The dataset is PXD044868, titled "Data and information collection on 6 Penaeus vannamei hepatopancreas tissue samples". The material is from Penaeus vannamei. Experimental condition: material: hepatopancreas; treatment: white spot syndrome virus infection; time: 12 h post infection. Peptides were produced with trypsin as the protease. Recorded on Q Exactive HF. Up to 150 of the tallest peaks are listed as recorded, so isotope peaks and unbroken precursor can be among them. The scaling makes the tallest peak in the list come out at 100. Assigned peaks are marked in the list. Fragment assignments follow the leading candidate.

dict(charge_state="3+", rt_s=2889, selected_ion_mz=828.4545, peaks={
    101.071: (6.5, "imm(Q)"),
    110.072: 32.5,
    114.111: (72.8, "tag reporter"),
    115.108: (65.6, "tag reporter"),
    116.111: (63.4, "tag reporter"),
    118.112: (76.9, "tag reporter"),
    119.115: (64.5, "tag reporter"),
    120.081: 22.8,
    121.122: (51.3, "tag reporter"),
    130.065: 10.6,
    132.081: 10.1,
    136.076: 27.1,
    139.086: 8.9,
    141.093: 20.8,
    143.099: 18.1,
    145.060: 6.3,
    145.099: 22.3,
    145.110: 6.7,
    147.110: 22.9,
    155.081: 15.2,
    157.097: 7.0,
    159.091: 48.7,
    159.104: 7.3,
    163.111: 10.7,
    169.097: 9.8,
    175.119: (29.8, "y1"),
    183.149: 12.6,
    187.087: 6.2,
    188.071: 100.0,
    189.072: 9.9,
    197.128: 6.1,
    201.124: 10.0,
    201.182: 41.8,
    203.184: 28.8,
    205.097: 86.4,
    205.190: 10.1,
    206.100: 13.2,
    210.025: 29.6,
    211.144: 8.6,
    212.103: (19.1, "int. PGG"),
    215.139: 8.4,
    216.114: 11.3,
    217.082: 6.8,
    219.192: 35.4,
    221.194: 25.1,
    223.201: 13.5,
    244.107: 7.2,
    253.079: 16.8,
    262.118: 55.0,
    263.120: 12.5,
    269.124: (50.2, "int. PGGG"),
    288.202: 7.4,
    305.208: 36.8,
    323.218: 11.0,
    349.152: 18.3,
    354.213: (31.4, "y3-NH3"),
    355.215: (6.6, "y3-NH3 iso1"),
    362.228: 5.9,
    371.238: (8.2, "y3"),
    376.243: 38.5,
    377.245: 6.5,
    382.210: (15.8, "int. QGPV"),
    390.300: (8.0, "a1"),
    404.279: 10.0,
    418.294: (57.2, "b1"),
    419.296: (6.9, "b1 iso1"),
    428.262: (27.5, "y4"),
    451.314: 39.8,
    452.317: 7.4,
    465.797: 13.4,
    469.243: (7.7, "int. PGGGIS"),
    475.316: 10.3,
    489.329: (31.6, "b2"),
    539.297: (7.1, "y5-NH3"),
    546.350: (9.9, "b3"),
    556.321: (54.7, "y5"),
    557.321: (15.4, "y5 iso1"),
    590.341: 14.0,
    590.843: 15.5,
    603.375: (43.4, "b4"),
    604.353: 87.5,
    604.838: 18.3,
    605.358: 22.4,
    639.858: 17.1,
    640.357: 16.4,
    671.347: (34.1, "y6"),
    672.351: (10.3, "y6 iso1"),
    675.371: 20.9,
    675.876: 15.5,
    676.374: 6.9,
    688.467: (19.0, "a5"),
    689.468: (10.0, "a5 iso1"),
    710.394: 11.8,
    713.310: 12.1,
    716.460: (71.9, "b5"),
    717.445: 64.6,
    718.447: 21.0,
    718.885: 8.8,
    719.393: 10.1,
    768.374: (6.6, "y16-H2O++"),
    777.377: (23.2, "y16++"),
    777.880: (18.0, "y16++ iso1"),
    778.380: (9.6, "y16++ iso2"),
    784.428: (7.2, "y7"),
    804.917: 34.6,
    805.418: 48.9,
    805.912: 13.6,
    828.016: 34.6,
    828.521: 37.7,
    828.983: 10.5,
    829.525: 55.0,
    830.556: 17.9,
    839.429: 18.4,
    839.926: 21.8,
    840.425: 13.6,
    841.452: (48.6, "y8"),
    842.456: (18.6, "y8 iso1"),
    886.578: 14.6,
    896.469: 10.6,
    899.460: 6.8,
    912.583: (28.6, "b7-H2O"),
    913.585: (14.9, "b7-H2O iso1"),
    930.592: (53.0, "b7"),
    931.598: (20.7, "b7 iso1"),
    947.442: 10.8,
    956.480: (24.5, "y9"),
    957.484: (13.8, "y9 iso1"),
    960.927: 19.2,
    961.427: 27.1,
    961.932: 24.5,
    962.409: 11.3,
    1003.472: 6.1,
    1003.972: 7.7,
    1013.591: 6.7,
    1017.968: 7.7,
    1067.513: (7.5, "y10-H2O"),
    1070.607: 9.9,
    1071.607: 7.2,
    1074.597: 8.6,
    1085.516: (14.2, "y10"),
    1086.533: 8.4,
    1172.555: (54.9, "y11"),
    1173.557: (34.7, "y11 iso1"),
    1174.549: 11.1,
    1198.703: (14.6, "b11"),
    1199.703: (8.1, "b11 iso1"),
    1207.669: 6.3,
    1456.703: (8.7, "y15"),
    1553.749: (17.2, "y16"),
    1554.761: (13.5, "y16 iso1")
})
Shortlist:
1) [iTRAQ8plex]-IAGGILTPGGGISEDGIDQGPVR 0.99
Mods: an iTRAQ 8-plex tag on the N-terminus | Chemical formula: C100[13C]7H179N30[15N]O36 | Calculated mass: 2482.3334 Da | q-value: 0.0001 | From protein: Putative hfb2 protein (C7M84_016463, A0A3R7PAX5) | Location: 125-147 | Protein's organism: Penaeus vannamei | Precursor neutral mass: 2482.342 Da | Termini: one end was not made by the enzyme | Order not shown by the fragments: L6-T7, P21-V22